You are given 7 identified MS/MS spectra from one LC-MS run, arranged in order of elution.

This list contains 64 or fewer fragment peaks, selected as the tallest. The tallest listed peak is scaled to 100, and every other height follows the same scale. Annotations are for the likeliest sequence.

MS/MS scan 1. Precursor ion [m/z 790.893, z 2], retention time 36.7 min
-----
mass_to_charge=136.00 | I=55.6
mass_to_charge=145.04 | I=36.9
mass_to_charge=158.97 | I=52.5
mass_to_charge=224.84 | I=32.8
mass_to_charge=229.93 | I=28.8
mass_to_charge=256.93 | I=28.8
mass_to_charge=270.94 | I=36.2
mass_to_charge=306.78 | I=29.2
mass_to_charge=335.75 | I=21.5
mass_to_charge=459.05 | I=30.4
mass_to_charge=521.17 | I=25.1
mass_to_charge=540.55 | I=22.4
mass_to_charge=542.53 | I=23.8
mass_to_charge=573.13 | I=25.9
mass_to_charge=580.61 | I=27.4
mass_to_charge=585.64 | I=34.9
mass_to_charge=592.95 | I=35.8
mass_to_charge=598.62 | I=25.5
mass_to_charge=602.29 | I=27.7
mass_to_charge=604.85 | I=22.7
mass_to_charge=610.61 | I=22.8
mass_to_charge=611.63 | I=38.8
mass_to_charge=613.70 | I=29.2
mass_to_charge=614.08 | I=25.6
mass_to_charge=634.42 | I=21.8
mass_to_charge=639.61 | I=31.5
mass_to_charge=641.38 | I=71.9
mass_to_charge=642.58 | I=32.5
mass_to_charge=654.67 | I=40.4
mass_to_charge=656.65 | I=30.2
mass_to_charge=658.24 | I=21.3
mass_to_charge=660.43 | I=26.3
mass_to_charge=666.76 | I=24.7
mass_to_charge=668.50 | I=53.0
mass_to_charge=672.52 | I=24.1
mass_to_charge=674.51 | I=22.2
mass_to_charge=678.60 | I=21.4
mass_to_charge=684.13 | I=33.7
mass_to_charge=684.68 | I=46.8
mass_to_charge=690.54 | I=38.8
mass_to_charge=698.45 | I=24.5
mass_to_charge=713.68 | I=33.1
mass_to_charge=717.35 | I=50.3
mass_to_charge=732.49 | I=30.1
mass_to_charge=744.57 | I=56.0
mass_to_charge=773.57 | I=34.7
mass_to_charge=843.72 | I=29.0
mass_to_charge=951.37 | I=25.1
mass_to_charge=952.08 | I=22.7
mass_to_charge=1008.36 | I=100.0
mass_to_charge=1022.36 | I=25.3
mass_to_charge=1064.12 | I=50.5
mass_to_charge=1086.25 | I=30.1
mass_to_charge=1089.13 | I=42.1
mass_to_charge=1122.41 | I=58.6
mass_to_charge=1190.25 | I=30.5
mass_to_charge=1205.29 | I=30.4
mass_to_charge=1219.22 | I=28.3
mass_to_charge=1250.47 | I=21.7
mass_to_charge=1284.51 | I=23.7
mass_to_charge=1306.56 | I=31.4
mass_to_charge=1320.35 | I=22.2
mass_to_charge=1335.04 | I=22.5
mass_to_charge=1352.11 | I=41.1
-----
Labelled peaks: 1008.36 -> y10, 1122.41 -> y11 +N, 1250.47 -> y12 +Q, 158.97 -> b2 +SA, 229.93 -> b3 +A, 459.05 -> b5 +TQ, 573.13 -> b6 +N
Best candidate: SAATQNPAQTGANPPR 90%
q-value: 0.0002; Stretches of unproven order: S1-A2, P7-R16

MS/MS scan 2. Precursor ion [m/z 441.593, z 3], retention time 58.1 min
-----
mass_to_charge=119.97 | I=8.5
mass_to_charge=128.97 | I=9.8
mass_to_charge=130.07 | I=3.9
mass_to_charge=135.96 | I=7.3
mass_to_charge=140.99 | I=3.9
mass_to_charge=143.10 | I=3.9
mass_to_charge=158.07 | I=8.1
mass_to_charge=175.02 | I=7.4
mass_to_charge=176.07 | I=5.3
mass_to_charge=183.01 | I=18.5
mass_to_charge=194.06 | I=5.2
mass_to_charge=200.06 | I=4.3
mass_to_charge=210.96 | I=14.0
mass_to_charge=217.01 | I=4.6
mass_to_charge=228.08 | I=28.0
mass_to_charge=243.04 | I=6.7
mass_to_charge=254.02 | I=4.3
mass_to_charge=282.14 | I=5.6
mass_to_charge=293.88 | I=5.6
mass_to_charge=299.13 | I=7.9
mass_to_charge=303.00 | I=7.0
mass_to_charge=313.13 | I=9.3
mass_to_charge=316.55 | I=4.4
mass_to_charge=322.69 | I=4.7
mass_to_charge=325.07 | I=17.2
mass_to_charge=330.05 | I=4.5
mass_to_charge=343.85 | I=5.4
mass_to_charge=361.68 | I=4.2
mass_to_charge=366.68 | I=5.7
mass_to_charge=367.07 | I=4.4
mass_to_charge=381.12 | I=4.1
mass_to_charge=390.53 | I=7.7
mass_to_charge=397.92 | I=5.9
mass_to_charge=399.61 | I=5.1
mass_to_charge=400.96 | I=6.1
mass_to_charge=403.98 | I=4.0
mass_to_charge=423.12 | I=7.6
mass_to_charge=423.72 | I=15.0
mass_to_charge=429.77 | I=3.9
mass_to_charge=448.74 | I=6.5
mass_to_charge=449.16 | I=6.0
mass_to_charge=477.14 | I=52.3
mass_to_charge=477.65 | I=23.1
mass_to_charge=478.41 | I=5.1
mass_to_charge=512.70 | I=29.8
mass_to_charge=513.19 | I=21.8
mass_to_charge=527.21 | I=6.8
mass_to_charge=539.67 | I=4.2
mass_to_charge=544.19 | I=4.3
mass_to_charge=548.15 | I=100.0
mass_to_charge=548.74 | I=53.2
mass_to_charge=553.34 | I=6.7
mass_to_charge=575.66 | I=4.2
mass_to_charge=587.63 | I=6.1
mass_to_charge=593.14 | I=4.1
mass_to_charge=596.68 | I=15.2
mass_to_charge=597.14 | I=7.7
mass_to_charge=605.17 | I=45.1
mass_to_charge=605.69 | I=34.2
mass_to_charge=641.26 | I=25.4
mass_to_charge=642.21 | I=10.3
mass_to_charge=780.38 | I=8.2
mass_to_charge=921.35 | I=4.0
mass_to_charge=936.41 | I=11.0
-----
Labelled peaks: 175.02 -> y1 +R, 303.00 -> y3 +GA, 544.19 -> y6 +AGL, 641.26 -> y7 +P, 448.74 -> y9^2+ +VR, 477.14 -> y10^2+ +G, 512.70 -> y11^2+ +A, 548.15 -> y12^2+ +A, 605.17 -> y13^2+ +N, 228.08 -> b2 +LN, 299.13 -> b3 +A, 158.07 -> y1-NH3, 527.21 -> y6-NH3, 780.38 -> y8-NH3, 936.41 -> y10-NH3, 210.96 -> b2-NH3, 282.14 -> b3-NH3, 200.06 -> a2, 642.21 -> y7 13C
Best candidate: LNAAGVRPAGLGAR 99%
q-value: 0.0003; Stretches of unproven order: V6-R7, A9-L11, G12-A13

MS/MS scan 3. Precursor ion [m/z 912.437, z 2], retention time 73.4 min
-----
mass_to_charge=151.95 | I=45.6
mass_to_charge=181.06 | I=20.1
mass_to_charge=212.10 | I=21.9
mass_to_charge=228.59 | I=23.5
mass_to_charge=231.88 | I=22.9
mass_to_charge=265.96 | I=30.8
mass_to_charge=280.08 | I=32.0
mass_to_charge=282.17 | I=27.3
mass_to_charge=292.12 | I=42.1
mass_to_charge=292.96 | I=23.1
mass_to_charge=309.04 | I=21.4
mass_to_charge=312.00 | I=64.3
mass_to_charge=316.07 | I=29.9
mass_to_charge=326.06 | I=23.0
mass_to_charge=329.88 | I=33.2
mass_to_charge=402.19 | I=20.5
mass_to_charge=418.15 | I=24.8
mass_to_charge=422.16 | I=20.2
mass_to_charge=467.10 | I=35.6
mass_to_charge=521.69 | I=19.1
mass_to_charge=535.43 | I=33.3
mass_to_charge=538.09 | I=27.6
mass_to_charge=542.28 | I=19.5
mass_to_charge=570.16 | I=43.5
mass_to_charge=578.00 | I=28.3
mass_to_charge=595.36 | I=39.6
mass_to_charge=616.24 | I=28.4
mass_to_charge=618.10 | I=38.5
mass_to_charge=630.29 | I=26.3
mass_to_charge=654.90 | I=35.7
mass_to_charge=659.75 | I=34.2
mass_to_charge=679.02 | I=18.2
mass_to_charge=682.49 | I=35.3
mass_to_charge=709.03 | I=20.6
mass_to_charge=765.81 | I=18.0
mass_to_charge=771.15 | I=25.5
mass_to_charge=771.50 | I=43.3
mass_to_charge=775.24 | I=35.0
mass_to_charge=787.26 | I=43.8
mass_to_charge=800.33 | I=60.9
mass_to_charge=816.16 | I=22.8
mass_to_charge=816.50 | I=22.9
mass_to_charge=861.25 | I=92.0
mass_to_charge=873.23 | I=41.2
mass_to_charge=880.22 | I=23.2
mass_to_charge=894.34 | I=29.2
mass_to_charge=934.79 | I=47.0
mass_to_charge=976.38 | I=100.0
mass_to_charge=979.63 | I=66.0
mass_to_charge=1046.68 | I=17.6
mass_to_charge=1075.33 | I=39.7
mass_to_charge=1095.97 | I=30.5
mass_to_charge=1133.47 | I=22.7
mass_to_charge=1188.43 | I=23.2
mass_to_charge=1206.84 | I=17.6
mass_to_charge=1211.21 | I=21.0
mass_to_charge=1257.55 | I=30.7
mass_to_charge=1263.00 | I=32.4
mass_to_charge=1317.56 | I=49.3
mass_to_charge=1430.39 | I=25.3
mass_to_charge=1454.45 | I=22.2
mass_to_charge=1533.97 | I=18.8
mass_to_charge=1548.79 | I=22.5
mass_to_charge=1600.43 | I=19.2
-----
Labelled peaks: 418.15 -> y4, 618.10 -> y6 +AE, 861.25 -> y8 +KD, 976.38 -> y9 +D, 1075.33 -> y10 +V, 538.09 -> y10^2+, 1188.43 -> y11 +L, 1317.56 -> y12 +E, 659.75 -> y12^2+, 422.16 -> y8-H2O^2+, 326.06 -> b3-H2O, 316.07 -> a3
Best candidate: ITEYELVDKDAEGDAR 90%
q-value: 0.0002; Stretches of unproven order: I1-Y4, K9-D10, A11-E12, G13-R16

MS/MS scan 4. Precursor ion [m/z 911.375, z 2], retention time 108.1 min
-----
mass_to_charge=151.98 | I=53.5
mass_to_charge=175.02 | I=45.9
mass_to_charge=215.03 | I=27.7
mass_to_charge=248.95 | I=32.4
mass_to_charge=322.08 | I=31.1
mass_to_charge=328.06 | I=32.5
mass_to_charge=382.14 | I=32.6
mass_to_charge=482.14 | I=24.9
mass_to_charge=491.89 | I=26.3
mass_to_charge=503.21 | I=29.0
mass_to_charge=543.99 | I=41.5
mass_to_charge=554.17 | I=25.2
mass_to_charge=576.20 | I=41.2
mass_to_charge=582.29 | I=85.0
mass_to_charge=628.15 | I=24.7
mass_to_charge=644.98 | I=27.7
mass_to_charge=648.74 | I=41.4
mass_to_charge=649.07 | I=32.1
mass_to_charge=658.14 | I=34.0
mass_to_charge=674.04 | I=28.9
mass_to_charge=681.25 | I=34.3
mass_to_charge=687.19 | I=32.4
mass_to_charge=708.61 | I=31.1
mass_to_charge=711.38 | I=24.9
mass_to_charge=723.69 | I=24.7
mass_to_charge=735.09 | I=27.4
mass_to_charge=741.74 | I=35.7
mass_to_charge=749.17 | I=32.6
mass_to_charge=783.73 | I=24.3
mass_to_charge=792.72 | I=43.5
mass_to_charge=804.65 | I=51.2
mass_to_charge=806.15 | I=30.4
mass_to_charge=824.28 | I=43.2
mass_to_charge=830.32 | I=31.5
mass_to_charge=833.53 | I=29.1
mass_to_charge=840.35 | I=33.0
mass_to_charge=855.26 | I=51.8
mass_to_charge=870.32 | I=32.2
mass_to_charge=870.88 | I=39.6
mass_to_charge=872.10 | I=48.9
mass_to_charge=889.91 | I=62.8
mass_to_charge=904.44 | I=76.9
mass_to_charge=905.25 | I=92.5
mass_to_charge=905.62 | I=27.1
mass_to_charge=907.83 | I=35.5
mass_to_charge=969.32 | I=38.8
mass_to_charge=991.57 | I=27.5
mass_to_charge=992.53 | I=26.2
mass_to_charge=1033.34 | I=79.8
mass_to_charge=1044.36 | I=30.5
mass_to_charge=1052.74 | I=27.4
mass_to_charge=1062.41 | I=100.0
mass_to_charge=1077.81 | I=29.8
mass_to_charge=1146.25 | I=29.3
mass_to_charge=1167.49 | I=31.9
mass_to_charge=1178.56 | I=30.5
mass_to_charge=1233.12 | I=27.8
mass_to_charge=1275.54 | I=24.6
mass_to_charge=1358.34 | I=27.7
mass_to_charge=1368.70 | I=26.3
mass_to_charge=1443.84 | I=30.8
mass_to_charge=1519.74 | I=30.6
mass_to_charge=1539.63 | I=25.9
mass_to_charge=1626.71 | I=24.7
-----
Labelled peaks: 175.02 -> y1 +R, 576.20 -> y6, 870.32 -> y8 +M(ox)M(ox), 1033.34 -> y9 +Y, 1146.25 -> y10 +I, 674.04 -> y12^2+ +NS, 328.06 -> b3 +(pyro)-QES, 658.14 -> b6-H2O
Best candidate: (pyro)-QESFNSIYM(ox)M(ox)ADSGAR 90%
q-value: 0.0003; Stretches of unproven order: Q1-S3, N5-S6, A11-A15

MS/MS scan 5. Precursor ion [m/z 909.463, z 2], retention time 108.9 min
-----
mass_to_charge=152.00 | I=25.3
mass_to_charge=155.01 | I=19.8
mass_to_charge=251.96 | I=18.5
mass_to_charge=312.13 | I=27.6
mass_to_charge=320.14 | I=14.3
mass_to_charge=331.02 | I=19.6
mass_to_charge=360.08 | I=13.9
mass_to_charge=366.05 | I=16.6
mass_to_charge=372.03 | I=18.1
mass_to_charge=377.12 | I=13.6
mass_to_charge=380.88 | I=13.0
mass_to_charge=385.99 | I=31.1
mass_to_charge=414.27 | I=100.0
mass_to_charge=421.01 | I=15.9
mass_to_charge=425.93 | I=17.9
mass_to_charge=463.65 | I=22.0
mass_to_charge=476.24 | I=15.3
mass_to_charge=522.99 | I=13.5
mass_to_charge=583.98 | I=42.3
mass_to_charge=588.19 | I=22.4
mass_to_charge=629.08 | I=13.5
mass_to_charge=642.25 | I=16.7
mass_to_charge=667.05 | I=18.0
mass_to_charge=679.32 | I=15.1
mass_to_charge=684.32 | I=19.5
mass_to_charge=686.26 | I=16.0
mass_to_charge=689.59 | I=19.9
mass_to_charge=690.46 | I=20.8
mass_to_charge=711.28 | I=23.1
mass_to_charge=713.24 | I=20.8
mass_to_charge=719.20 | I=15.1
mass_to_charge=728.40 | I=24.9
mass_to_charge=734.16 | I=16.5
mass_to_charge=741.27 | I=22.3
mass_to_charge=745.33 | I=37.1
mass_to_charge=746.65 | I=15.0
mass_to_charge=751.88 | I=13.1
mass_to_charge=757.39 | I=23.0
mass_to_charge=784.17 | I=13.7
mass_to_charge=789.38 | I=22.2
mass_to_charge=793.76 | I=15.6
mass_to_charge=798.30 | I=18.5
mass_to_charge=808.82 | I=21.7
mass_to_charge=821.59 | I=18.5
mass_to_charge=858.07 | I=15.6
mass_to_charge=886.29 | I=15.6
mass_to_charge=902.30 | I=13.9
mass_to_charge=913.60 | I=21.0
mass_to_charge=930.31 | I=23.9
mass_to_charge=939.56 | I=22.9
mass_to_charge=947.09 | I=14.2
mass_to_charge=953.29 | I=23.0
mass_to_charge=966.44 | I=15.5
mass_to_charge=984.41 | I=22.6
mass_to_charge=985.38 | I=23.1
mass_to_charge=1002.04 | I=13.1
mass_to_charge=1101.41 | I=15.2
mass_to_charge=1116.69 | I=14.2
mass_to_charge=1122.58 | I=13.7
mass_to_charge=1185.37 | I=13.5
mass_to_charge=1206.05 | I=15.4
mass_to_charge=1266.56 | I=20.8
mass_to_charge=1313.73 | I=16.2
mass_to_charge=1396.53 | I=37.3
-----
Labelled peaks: 414.27 -> y4, 798.30 -> y8, 913.60 -> y9 +D, 984.41 -> y10 +A, 366.05 -> b3 +FFA, 679.32 -> y7-H2O, 966.44 -> y10-H2O
Best candidate: FFAAVQAVADTPADPAAR 90%
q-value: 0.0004; Stretches of unproven order: F1-A3, A4-V8, T11-D14, P15-R18

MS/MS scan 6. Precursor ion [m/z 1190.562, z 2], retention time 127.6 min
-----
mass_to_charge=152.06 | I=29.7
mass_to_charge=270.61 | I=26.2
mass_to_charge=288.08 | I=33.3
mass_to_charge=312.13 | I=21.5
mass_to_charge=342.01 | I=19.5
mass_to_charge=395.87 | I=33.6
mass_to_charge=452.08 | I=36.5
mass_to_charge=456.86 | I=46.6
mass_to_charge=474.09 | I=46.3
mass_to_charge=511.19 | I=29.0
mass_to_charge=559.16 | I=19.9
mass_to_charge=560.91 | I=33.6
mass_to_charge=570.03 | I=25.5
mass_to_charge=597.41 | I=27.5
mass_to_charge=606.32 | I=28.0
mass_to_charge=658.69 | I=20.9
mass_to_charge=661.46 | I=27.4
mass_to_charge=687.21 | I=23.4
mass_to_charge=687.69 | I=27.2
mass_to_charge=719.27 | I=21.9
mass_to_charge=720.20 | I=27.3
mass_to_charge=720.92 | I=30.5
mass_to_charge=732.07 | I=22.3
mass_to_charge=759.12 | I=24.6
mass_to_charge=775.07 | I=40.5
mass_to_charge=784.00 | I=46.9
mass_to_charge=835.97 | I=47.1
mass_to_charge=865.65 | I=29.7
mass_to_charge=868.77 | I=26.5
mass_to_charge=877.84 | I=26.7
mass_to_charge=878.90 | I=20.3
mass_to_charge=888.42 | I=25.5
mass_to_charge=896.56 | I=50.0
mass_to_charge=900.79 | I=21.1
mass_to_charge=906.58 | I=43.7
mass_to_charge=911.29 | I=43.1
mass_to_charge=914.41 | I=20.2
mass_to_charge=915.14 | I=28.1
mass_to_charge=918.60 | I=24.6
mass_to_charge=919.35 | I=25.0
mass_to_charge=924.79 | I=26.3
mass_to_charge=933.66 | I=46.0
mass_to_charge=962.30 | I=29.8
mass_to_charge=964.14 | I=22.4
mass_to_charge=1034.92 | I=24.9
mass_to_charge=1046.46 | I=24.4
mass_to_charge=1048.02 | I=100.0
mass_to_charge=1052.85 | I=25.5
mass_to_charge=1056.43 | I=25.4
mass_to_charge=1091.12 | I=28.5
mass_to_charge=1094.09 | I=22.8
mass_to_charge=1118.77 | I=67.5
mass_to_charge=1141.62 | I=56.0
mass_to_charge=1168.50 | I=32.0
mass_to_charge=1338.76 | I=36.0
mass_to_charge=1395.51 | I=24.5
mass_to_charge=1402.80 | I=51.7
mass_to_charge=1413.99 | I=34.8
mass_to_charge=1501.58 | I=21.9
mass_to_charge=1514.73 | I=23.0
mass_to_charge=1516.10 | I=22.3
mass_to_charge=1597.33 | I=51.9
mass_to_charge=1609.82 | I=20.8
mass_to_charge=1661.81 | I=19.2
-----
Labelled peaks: 288.08 -> y2 +LR, 661.46 -> y5 +PM(ox)E, 888.42 -> y7 +LN, 1056.43 -> y9 +PA, 1514.73 -> y13, 1661.81 -> y14 +F, 606.32 -> b5, 719.27 -> b6 +L, 962.30 -> b8-NH3
Best candidate: M(ox)NDTQLFIDETPALNPM(ox)ELR 90%
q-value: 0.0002; Stretches of unproven order: M1-Q5, I8-T11, P12-A13, L14-N15, P16-E18, L19-R20

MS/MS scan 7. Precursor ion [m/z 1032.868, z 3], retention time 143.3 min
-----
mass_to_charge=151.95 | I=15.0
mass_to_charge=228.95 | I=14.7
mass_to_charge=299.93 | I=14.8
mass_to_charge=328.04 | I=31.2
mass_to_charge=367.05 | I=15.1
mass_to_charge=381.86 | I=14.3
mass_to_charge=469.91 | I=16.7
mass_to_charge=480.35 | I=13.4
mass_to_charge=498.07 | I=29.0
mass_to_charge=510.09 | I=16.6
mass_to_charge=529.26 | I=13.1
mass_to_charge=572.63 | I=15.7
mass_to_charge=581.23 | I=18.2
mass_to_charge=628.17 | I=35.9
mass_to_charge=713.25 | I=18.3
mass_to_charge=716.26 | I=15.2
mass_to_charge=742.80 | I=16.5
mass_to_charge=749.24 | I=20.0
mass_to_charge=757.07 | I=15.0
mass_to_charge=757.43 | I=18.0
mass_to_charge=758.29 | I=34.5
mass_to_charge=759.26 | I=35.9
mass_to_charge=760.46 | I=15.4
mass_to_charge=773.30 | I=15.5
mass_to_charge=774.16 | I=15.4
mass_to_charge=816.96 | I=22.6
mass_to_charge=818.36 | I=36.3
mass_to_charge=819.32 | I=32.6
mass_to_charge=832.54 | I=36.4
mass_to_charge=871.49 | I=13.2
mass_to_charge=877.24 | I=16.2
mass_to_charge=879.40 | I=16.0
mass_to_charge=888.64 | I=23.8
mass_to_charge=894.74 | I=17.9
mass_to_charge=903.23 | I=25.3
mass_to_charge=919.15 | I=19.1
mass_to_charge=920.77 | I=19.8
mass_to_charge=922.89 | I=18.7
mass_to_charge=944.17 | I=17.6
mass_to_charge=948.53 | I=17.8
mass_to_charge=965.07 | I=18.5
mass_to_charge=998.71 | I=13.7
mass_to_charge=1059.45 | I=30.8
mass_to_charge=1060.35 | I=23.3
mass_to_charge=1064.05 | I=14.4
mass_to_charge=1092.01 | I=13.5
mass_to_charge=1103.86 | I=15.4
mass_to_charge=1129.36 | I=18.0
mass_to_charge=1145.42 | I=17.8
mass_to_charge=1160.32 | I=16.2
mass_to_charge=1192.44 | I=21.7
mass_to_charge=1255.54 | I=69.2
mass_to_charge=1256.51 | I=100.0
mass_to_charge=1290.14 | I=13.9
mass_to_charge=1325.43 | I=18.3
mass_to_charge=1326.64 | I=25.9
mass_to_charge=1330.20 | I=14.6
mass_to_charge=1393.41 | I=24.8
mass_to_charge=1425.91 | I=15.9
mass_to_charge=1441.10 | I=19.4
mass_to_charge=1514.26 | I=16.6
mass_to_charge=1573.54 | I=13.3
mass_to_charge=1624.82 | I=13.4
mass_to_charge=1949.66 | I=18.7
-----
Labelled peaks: 529.26 -> y5, 758.29 -> y8 +GGD, 871.49 -> y9 +L, 1059.45 -> y11 +ST, 1255.54 -> y13 +PV, 628.17 -> y13^2+, 1326.64 -> y14 +A, 1192.44 -> y24^2+, 228.95 -> b2 +EV, 328.04 -> b3 +V, 510.09 -> b5-H2O, 581.23 -> b6-H2O, 713.25 -> b7 or y15^2+, 1060.35 -> y11 13C
Best candidate: EVVVTANPLGSDLNDM(ox)VAPVSTLGGDALAVR 90%
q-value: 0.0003; Stretches of unproven order: E1-V2, V4-N7, P8-V17, P19-V20, S21-T22, G24-D26, A27-R31

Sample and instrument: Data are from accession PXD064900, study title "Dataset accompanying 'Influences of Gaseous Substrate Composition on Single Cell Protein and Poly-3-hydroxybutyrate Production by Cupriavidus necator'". Species: Cupriavidus necator H16. Sample conditions: strain: H16 (ATCC 17699); material: cell pellet; medium: defined minimal medium DSM 55 modified. Protease used: trypsin. Analysis was carried out on Orbitrap Fusion Lumos. Low-resolution MS/MS; allow 0.5 m/z on fragment masses.